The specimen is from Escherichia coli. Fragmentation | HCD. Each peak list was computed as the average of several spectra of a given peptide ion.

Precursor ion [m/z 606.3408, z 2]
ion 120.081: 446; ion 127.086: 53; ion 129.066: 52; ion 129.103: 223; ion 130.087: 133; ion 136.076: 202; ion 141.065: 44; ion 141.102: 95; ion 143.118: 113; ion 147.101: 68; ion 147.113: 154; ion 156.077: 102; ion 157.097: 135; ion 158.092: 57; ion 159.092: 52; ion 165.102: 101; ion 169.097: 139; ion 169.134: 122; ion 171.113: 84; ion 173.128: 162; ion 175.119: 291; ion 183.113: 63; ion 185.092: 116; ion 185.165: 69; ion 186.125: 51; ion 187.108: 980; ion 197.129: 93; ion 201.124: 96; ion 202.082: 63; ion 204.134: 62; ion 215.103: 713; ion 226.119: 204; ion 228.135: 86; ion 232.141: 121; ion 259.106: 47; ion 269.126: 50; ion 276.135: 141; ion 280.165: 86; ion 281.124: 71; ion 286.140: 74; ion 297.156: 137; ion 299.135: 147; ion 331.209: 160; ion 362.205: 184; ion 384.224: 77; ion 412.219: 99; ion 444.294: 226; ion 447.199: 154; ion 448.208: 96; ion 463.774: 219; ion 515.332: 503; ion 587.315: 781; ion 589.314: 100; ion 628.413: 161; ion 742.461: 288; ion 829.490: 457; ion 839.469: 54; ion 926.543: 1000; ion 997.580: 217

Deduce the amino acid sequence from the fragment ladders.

Charge 2+ and m/z 606.3408 put the neutral mass of the precursor at 1210.667 Da.

We read the y series from the C-terminus, starting from water plus a proton (19.018):
y1 175.119: +156.101 = R
y2 232.141: +57.022 = G
y3 331.209: +99.068 = V
y4 444.294: +113.085 = L/I
y5 515.332: +71.038 = A
y6 628.413: +113.081 = L/I
y7 742.461: +114.048 = N
y8 829.490: +87.029 = S
y9 926.543: +97.053 = P
y10 997.580: +71.037 = A
What remains between the final y ion and the whole peptide (MH+)? 214.09 = a gap, perhaps D + V

b ladder, read from the N-terminal end, beginning with a proton (1.007):
b2 215.103: +214.096 = a gap, perhaps D + V
b3 286.140: +71.037 = A

That gives [214.096]APSNLALVGR; these steps do not settle the rest. L is written for L/I.

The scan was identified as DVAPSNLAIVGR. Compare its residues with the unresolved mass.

214.096: DV, 214.095 by calculation
Its calculated mass is 1210.667 Da, and the precursor gives 1210.667.

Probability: 99%
Fragment matches:
m/z 175.119: y(1)+
m/z 232.141: y(2)+
m/z 331.209: y(3)+
m/z 444.294: y(4)+
m/z 515.332: y(5)+
m/z 628.413: y(6)+
m/z 742.461: y(7)+
m/z 829.490: y(8)+
m/z 926.543: y(9)+
m/z 463.774: y(9)++
m/z 997.580: y(10)+
m/z 215.103: b(2)+
m/z 286.140: b(3)+
m/z 158.092: y(1)-NH3+
m/z 187.108: a(2)+
m/z 129.103: internal-VG-CO
m/z 141.102: internal-AP-CO
m/z 143.118: internal-VA-CO
m/z 157.097: internal-VG
m/z 169.097: internal-AP
m/z 171.113: internal-VA
m/z 185.092: internal-PS
m/z 202.082: internal-SN
m/z 228.135: internal-NL
m/z 281.124: internal-PSN-H2O
m/z 299.135: internal-PSN
m/z 412.219: internal-PSNL